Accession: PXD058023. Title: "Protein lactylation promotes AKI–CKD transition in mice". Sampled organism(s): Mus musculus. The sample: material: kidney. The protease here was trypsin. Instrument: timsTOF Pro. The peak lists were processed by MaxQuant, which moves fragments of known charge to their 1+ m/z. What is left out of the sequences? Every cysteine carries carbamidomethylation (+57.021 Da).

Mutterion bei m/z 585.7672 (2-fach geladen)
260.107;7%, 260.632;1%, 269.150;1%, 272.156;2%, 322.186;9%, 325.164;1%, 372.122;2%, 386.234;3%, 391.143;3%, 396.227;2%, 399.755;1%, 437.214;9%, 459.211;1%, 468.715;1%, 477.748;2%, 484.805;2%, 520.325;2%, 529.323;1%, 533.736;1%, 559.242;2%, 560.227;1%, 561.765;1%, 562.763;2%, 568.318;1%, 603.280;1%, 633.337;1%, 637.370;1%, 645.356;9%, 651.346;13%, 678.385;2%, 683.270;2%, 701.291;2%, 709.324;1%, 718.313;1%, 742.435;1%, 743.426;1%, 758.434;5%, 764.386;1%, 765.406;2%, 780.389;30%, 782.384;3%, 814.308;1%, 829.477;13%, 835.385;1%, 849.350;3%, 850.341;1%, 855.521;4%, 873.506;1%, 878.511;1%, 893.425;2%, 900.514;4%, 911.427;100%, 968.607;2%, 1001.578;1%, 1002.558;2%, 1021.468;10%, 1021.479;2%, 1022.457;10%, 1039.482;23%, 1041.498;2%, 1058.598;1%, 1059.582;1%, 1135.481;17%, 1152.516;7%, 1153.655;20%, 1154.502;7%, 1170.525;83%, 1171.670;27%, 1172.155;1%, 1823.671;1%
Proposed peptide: MQMEK(hib)DFR
How sure: 0.90
Mass error: -0.9 ppm | Intensity explained: 61% | Bond coverage: 6 of 7 | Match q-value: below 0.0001 | Protein: V-type proton ATPase subunit G 3 (Atp6v1g3, Q8BMC1) | Position in protein: 49-56 | Measured neutral mass: 1169.520 Da | Order taken from the database: F7-R8
Assigned peaks: y2 at 322.186; y3 at 437.214; y4 at 651.346; y5 at 780.389; y6 at 911.427; y7 at 1039.482; b2 at 260.107; b3 at 391.143; b6 at 849.350; y4-18 at 633.337; y6-18 at 893.425; y7-18 at 1021.479; y7-17 at 1022.457; p at 1170.525; int. EK(hib)D at 459.211; int. QMEK(hib) at 603.280